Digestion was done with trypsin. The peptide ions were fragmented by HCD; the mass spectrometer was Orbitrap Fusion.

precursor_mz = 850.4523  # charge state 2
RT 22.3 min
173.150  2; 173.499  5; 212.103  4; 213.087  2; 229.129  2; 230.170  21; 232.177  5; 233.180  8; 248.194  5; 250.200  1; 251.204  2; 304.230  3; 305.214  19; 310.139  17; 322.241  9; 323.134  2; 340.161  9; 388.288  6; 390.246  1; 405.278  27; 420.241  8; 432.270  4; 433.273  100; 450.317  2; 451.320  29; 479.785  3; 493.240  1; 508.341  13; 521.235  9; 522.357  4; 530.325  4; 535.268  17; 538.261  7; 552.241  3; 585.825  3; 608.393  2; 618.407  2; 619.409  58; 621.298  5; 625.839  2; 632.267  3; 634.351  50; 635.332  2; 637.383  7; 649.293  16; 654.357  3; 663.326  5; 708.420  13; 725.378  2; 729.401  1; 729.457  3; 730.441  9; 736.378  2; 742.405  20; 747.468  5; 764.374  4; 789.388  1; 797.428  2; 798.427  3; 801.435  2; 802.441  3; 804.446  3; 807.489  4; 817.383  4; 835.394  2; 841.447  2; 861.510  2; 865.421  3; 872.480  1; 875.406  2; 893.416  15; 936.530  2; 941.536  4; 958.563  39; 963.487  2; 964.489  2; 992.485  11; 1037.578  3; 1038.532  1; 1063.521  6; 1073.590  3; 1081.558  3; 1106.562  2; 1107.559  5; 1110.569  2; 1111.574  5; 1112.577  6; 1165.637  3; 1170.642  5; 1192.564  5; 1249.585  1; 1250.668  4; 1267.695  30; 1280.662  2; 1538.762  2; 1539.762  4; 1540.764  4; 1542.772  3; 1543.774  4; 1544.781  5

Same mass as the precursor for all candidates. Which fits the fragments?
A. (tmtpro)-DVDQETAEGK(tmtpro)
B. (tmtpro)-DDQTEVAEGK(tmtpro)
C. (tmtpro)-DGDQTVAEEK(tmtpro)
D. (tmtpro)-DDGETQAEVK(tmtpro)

Choice B ((tmtpro)-DDQTEVAEGK(tmtpro)). The b and y ions that match come to 10 for A, 18 for B, 4 for C and 6 for D.

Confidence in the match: very strong, 99%
Annotated peaks:
451.32	y1
508.34	y2
637.38	y3
708.42	y4
807.49	y5
936.53	y6
1037.58	y7
1165.64	y8
1280.66	y9
420.24	b1
535.27	b2
663.33	b3
764.37	b4
893.42	b5
992.49	b6
1063.52	b7
1192.56	b8
1249.59	b9
875.41	b5-H2O
635.33	a3
736.38	a4
865.42	a5
964.49	a6
841.45	prec-H2O²⁺
305.21	whole tag